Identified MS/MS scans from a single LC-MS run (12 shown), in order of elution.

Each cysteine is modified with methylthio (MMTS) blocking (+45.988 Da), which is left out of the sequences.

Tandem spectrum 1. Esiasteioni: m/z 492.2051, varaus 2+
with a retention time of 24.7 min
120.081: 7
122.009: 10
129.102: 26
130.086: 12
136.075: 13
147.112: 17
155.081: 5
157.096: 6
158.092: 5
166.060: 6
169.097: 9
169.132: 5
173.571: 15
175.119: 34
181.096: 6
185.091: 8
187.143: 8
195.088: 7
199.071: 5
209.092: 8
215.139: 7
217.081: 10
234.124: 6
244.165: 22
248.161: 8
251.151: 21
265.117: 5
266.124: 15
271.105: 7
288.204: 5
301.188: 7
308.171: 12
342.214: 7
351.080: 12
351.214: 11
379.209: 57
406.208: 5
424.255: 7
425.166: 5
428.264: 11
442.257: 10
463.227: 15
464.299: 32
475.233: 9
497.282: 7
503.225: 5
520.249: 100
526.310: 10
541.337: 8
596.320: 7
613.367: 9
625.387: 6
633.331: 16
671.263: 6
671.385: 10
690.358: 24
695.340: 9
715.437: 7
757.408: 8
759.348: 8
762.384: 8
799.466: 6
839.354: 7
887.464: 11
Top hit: GSCGIGGGSSR, confident
Modifications: only the fixed ones | Cleavages seen: 7 of 10
Annotation: y1-NH3 = 158.092, y1 = 175.119, b4 = 351.080, y4 = 406.208, y5 = 463.227, y6-NH3 = 503.225, y6 = 520.249, y7 = 633.331, y8 = 690.358, y9 = 839.354

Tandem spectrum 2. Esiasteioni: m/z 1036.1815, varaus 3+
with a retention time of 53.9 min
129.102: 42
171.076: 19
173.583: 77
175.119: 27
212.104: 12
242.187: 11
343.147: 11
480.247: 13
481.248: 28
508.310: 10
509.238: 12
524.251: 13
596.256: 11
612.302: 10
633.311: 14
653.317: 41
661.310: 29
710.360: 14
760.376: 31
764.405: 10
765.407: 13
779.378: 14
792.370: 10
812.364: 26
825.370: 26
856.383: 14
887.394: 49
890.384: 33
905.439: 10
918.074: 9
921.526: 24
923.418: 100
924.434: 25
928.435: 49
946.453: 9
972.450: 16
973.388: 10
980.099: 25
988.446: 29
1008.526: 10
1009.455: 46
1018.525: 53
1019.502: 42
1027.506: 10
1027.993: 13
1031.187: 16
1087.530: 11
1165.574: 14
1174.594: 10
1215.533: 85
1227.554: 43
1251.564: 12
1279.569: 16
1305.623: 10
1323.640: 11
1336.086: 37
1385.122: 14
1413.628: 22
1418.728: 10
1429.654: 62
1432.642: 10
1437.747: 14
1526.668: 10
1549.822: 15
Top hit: ALSDHHVYLEGTLLKPNMVTPGHACTQK, probable
Modifications: only the fixed ones | Cleavages seen: 10 of 27
Annotation: y1-H2O = 129.102, internal PNM = 343.147, b5 = 524.251, y5 = 596.256, b12-H2O 2+ = 653.317, b6 = 661.310, b7 = 760.376, y14 2+ = 779.378, y8 = 887.394, b8-H2O = 905.439, y9 = 988.446, b9-H2O = 1018.525, y19-NH3 2+ = 1027.506, b10 = 1165.574, b12-H2O = 1305.623, b12 = 1323.640, b13-H2O = 1418.728, y13 = 1429.654, b14 = 1549.822

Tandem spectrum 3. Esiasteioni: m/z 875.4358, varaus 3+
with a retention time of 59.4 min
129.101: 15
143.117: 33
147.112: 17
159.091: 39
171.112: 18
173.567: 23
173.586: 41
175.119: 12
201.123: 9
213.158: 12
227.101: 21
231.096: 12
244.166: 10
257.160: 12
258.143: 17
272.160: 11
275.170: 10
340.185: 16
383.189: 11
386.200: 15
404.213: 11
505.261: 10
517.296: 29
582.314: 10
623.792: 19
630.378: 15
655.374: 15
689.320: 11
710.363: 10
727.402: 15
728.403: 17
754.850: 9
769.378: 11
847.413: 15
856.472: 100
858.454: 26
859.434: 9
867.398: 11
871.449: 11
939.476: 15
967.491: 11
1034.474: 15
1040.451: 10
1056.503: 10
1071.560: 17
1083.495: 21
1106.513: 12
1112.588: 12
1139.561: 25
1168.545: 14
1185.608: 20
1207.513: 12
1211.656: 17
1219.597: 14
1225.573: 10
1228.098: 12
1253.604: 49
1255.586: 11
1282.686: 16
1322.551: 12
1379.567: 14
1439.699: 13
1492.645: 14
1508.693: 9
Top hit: AVTELGRPDAENWNSQPEILEQK, confident
Modifications: none | Cleavages seen: 14 of 22 | Source protein: H-2 class II histocompatibility antigen, E-Q beta chain (P20040) | Position in protein: 76-98
Annotation: y1-H2O = 129.101, a2 = 143.117, y1 = 147.112, W immonium = 159.091, b2 = 171.112, internal VT = 201.123, internal PE = 227.101, internal TE = 231.096, a3 = 244.166, y2-H2O = 257.160, y2-NH3 = 258.143, b3 = 272.160, y2 = 275.170, internal PEI = 340.185, b4-H2O = 383.189, y3-H2O = 386.200, y3 = 404.213, y4 = 517.296, internal PEILE = 582.314, y5 = 630.378, internal PEILEQ = 710.363, b7 = 727.402, y7 = 856.472, b9 = 939.476, y9 = 1071.560, b11 = 1139.561, y20-NH3 2+ = 1168.545, y10 = 1185.608, b12 = 1253.604, b13 = 1439.699

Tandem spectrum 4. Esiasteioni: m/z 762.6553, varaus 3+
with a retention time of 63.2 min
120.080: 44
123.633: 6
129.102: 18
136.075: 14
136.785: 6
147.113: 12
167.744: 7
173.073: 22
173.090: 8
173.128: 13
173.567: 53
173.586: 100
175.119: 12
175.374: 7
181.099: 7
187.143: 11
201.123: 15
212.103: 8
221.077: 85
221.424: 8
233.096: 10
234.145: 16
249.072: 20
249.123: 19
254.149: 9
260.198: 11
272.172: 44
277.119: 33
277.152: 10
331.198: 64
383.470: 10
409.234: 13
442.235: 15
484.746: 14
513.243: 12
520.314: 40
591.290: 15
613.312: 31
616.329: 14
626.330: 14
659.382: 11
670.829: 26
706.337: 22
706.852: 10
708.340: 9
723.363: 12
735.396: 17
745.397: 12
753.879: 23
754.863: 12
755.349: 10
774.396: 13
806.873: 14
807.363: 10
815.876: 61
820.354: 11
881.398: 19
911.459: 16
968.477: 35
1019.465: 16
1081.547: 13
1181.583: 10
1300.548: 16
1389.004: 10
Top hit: CVFEMPNENDKLNDMEPSK, probable
Modifications: only the fixed ones | Cleavages seen: 8 of 18 | Source protein: Vesicle-associated membrane protein-associated protein A (Vapa, Q9WV55) | Position in protein: 128-146
Annotation: F immonium = 120.080, y1-H2O = 129.102, y1 = 147.113, a2 = 221.077, y2 = 234.145, b2 = 249.072, y3 = 331.198, y4-H2O = 442.235, y5 = 591.290, y14-H2O 2+ = 806.873, y14-NH3 2+ = 807.363, y14 2+ = 815.876, y7 = 820.354, y15 2+ = 881.398, y17 2+ = 1019.465

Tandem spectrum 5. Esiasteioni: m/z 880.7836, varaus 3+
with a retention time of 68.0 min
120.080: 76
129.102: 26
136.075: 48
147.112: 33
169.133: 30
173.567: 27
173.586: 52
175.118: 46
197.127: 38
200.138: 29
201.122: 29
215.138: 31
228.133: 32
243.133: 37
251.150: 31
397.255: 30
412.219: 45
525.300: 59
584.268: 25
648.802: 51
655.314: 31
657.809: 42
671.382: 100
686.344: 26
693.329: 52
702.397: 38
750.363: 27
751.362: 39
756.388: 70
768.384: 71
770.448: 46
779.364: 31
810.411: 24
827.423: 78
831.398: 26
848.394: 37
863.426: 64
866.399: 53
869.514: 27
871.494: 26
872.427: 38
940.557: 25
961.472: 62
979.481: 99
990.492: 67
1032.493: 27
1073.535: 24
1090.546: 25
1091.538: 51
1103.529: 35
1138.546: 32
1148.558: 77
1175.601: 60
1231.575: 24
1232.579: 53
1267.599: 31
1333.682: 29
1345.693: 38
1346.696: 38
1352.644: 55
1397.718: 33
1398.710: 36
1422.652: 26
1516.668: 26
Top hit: IELNDGHSIPVLGFGTYATEEHLK, confident
Modifications: none | Cleavages seen: 14 of 23 | Source protein: Aldo-keto reductase family 1 member C18 (Akr1c18, Q8K023) | Position in protein: 8-31
Annotation: F immonium = 120.080, y1-H2O = 129.102, Y immonium = 136.075, y1 = 147.112, internal PV-CO = 169.133, internal PV = 197.127, internal LN-CO = 200.138, internal SI = 201.122, a2 = 215.138, internal LN = 228.133, b2 = 243.133, internal HL = 251.150, y3 = 397.255, y6 = 756.388, b7 = 779.364, y7 = 827.423, b8-H2O = 848.394, b8 = 866.399, b9-H2O = 961.472, b9 = 979.481, y8 = 990.492, y9-H2O = 1073.535, y9 = 1091.538, y10 = 1148.558, b11 = 1175.601, b13 = 1345.693, b13 iso1 = 1346.696, y12 = 1352.644

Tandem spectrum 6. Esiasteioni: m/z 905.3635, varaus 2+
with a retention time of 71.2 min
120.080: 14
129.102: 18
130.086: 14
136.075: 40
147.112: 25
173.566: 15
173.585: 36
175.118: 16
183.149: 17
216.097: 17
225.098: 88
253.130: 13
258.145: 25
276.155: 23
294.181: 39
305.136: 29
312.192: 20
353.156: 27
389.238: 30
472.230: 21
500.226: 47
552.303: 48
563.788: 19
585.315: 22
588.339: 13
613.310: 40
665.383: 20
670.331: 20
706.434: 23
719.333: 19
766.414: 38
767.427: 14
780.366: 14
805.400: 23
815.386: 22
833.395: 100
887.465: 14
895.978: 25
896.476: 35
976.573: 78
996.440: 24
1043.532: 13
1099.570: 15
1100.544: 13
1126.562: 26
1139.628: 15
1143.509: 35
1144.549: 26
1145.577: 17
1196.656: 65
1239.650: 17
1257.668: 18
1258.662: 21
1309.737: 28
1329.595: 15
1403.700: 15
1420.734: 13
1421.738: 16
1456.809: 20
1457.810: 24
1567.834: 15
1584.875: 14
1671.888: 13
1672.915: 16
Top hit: ETCTWFTDNYEQAR, probable
Modifications: only the fixed ones | Cleavages seen: 5 of 13 | Source protein: GDP-L-fucose synthase (Gfus, P23591) | Position in protein: 307-320
Annotation: F immonium = 120.080, Y immonium = 136.075, y1 = 175.118, y6 = 780.366, y8 = 996.440, y9 = 1143.509, y10 = 1329.595
Apparently also in the isolation window: HSQFIGYPITLYLEK, charge 2, m/z 904.98; its peaks: y1 = 147.112, b2 = 225.098, y2 = 276.155, b3 = 353.156, y3 = 389.238, b4 = 500.226, y4 = 552.303, b5 = 613.310, y5 = 665.383, b6 = 670.331, b7 = 833.395, y8 = 976.573, b9 = 1043.532, y10 = 1196.656, b11 = 1257.668, y11 = 1309.737, b12 = 1420.734, y12 = 1456.809, y13 = 1584.875

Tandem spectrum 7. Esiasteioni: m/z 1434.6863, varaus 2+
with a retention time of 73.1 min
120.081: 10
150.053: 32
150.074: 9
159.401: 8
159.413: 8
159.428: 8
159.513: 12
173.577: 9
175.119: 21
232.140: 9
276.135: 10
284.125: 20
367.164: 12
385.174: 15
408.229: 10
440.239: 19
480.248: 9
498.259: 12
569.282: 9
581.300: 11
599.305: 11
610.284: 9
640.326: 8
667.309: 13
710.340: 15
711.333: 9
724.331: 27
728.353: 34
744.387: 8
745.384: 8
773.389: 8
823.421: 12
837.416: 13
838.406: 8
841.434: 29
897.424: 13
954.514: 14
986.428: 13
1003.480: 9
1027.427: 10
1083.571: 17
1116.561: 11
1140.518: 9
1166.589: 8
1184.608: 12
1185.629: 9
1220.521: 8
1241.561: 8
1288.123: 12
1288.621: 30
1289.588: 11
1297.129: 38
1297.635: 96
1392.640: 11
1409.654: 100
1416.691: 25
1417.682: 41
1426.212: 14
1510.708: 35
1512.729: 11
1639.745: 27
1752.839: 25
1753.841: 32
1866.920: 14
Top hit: FQPGETLTEILETPATNEQEAEHQR, confident
Modifications: none | Cleavages seen: 14 of 24 | Source protein: Ras GTPase-activating-like protein IQGAP1 (Iqgap1, Q9JKF1) | Position in protein: 1398-1422
Annotation: F immonium = 120.081, y1 = 175.119, b2 = 276.135, internal PGE = 284.125, internal PGET = 385.174, y3 = 440.239, internal PGETL = 498.259, y4 = 569.282, internal PGETLT = 599.305, y5 = 640.326, b7 = 773.389, y7 = 897.424, b9 = 1003.480, b10 = 1116.561, y9 = 1140.518, y10 = 1241.561, y23-H2O 2+ = 1288.123, y23-NH3 2+ = 1288.621, y23 2+ = 1297.129, y23 2+ iso1 = 1297.635, y12-NH3 = 1392.640, y12 = 1409.654, y13 = 1510.708, y14 = 1639.745, y15 = 1752.839, y15 iso1 = 1753.841

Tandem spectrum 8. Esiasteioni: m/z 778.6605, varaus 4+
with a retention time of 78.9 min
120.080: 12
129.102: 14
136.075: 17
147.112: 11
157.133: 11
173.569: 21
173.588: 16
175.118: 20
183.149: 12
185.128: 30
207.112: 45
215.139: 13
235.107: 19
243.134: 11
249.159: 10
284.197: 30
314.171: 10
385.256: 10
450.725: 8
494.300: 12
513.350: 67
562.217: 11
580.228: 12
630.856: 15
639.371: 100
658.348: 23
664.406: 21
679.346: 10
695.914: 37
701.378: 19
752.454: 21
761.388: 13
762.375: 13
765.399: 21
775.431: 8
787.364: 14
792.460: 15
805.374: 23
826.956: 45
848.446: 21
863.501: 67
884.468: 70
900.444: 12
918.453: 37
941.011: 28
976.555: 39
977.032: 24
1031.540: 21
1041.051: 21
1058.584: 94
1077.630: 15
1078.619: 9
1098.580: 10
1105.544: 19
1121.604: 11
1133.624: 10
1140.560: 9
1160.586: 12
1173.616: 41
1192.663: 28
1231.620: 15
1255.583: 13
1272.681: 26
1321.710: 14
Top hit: KDGSASGTTLLEALDCILPPTRPTDKPLR, probable
Modifications: only the fixed ones | Cleavages seen: 13 of 28 | Source protein: Elongation factor 1-alpha 1 (Eef1a1, P10126) | Position in protein: 219-247
Annotation: y1 = 175.118, internal LEA = 314.171, y3 = 385.256, b10-H2O 2+ = 450.725, y4 = 513.350, y11-NH3 2+ = 630.856, y11 2+ = 639.371, y12 2+ = 695.914, y13 2+ = 752.454, b9-H2O = 787.364, b9 = 805.374, y14 2+ = 826.956, y15 2+ = 884.468, b10-H2O = 900.444, b10 = 918.453, y16 2+ = 941.011, b11 = 1031.540, y18 2+ = 1041.051, b12 = 1160.586, b13 = 1231.620
Apparently also in the isolation window: SFEDTIAQGITFVK, charge 2, m/z 778.40; its peaks: y1 = 147.112, b2 = 235.107, y4 = 494.300, b5 = 580.228, y6 = 664.406, y7 = 792.460, y8 = 863.501, y10 = 1077.630, y11 = 1192.663, y12 = 1321.710

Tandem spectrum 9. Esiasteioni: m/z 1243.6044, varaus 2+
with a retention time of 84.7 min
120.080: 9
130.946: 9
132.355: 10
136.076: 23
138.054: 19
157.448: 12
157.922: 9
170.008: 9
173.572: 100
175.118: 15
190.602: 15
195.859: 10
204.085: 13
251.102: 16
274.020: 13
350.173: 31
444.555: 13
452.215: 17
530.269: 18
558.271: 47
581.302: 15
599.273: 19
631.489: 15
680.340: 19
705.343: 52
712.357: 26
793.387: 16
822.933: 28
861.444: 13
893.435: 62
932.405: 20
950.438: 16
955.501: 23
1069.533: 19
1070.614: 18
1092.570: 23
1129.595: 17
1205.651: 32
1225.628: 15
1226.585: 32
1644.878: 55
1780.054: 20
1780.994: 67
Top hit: SYVYAEEPNIDIHNFLGTFTR, probable
Modifications: none | Cleavages seen: 8 of 20 | Source protein: Probable phospholipid-transporting ATPase IIA (Atp9a, O70228) | Position in protein: 221-241
Annotation: F immonium = 120.080, Y immonium = 136.076, y1 = 175.118, b2 = 251.102, b3 = 350.173, y5 = 581.302, y14 2+ = 822.933, y8 = 955.501, y9 = 1092.570, y10 = 1205.651, y14 = 1644.878

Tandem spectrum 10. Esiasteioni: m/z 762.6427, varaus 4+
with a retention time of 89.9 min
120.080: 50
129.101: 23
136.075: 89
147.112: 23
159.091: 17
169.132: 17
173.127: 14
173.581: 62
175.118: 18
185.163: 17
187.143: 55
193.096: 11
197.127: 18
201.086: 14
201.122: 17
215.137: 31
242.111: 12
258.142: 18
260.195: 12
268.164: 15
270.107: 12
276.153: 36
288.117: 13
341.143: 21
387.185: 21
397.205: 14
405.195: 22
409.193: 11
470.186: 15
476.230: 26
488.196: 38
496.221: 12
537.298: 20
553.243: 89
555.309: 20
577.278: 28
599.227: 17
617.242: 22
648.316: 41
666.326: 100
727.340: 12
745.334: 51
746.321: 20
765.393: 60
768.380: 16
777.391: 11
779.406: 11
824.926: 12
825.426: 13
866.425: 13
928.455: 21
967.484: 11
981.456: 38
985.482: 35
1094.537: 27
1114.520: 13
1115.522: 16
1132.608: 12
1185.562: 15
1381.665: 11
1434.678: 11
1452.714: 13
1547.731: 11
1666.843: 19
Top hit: TLTGTVIDSGDGVTHVIPVAEGYVIGSCIK, probable
Modifications: only the fixed ones | Cleavages seen: 14 of 29 | Source protein: Actin-related protein 3 (Actr3, Q99JY9) | Position in protein: 162-191
Annotation: y1-H2O = 129.101, Y immonium = 136.075, y1 = 147.112, internal TV-CO = 173.127, a2 = 187.143, b2-H2O = 197.127, internal AE = 201.086, internal TV = 201.122, b2 = 215.137, internal GTV = 258.142, y2 = 260.195, internal PVA = 268.164, internal PVAE = 397.205, y3 = 409.193, y4 = 496.221, y5 = 553.243, b6-H2O = 555.309, y6-H2O = 648.316, y6 = 666.326, y7 = 765.393, b16-H2O 2+ = 768.380, b16 2+ = 777.391, b17-H2O 2+ = 824.926, b17-H2O 2+ iso1 = 825.426, y8 = 928.455, y9 = 985.482, y10 = 1114.520, y10 iso1 = 1115.522, y11 = 1185.562, y13 = 1381.665, b17 = 1666.843

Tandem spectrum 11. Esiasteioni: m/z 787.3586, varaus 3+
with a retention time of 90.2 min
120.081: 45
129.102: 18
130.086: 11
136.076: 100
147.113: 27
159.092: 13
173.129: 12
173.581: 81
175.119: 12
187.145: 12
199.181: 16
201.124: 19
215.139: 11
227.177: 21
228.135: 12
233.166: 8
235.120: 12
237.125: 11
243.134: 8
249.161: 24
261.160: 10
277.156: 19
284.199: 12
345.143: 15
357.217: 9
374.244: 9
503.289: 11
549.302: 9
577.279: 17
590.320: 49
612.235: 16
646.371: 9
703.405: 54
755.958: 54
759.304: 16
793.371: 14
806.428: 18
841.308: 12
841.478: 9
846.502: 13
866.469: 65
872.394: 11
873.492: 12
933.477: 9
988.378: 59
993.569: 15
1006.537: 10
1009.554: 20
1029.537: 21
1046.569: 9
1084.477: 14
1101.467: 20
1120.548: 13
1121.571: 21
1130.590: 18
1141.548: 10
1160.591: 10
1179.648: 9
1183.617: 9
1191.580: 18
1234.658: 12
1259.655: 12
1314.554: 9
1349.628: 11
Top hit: NDPHLCDFIETYYLSEQVK, confident
Modifications: only the fixed ones | Cleavages seen: 12 of 18 | Source protein: Ferritin heavy chain (Fth1, P09528) | Position in protein: 126-144
Annotation: F immonium = 120.081, y1-H2O = 129.102, y1-NH3 = 130.086, Y immonium = 136.076, y1 = 147.113, internal LS-CO = 173.129, internal LS = 201.124, internal QV = 228.135, internal FI-CO = 233.166, internal PH = 235.120, internal YL-CO = 249.161, internal FI = 261.160, internal YL = 277.156, internal SEQ = 345.143, y3-NH3 = 357.217, y3 = 374.244, y4 = 503.289, b5 = 577.279, y5 = 590.320, internal PHLCD = 612.235, y6 = 703.405, internal PHLCDF = 759.304, b7 = 841.308, y7 = 866.469, b8 = 988.378, y8 = 1029.537, b9 = 1101.467, y9 = 1130.590

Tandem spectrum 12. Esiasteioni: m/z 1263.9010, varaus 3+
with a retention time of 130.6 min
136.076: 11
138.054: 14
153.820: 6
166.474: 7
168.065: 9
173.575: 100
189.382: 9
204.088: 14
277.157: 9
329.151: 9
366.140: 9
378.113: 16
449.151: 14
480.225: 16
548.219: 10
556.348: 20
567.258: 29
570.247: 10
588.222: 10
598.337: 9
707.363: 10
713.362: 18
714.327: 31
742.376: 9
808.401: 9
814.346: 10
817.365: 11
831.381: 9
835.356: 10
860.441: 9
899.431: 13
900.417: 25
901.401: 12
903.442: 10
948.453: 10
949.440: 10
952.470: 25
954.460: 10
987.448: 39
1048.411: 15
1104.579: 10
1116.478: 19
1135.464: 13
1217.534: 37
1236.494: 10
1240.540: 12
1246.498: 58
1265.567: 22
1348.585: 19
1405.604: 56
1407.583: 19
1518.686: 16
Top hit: CLDAVSSLLYLSPEQQTDDFLGMTESWFSSMSR, probable
Modifications: only the fixed ones | Cleavages seen: 15 of 32 | Source protein: 26S proteasome non-ATPase regulatory subunit 5 (Psmd5, Q8BJY1) | Position in protein: 361-393
Annotation: Y immonium = 136.076, internal LY = 277.157, b3 = 378.113, b4 = 449.151, y4 = 480.225, b5 = 548.219, y5 = 567.258, y6 = 714.327, b8-H2O = 817.365, b8 = 835.356, y7 = 900.417, b9 = 948.453, y8 = 987.448, y9 = 1116.478, y10 = 1217.534, y11 = 1348.585, y12 = 1405.604, y13 = 1518.686

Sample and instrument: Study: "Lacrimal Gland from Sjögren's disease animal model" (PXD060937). Species of origin: Mus musculus. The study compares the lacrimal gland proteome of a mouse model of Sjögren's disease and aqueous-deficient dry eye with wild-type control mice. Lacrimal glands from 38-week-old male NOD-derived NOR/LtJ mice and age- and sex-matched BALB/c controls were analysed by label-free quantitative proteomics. Lacrimal glands lysed in 8 M urea buffer, sonicated; 200 µg protein digested with trypsin/Lys-C on S-Trap; nanoLC (C18, 120 min gradient) on Orbitrap Fusion, DDA top-20 HCD, label-free quantitation. Sample details: material: lacrimal gland; strain: NOR/LtJ (NOD-derived); health: Sjögren's disease model (dry eye); time: 38 weeks of age; extract: urea lysate, S-Trap tryptic digest. Digestion protease: trypsin. Fragmentation by HCD; spectra measured on Orbitrap Fusion ETD.